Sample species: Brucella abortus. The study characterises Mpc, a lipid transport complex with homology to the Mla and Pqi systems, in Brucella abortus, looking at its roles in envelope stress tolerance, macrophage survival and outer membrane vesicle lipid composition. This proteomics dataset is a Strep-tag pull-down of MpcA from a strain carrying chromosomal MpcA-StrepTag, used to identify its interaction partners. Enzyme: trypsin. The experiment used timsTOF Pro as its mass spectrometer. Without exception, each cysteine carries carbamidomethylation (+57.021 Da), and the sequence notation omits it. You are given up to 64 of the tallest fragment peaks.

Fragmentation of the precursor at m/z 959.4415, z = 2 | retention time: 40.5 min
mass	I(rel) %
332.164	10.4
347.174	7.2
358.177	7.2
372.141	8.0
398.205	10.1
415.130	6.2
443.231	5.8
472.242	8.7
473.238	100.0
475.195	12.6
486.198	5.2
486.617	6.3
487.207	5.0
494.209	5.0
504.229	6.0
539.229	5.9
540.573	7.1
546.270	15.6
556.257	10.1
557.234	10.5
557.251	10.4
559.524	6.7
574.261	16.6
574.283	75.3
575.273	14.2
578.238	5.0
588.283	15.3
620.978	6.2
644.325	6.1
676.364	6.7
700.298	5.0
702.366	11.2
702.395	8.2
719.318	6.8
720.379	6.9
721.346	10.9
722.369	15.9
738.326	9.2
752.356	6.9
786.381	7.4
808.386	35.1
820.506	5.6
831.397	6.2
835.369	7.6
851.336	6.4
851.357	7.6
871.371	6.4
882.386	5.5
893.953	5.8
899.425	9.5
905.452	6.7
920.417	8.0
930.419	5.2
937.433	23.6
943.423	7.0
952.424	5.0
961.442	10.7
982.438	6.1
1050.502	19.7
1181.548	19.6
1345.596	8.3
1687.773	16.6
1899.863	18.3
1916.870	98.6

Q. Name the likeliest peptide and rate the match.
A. MVTNGAYMLESFTPNDK
Match probability: 99%

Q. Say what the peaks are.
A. y4 (473.238) | y5 (574.283) | y7 (808.386) | y8 (937.433) | y9 (1050.502) | y10 (1181.548) | b6 (574.261) | y15 (1687.773) | a6 (546.270) | y6 (721.346) | b6-NH3 (557.234) | b3 (332.164) | y5-NH3 (557.251) | b6-H2O (556.257) | y8-NH3 (920.417) | y15-H2O++ (835.369) | y3-H2O (358.177) | b7-H2O (719.318) | b8-NH3 (851.336) | b5-NH3 (486.198)

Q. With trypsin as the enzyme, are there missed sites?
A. Missed cleavages: none.

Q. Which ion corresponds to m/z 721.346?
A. The peak at m/z 721.346 belongs to y6, i.e. the last 6 residues (FTPNDK), charge 1+.

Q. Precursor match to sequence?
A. Calc. m/z 959.4397, error +1.9 ppm.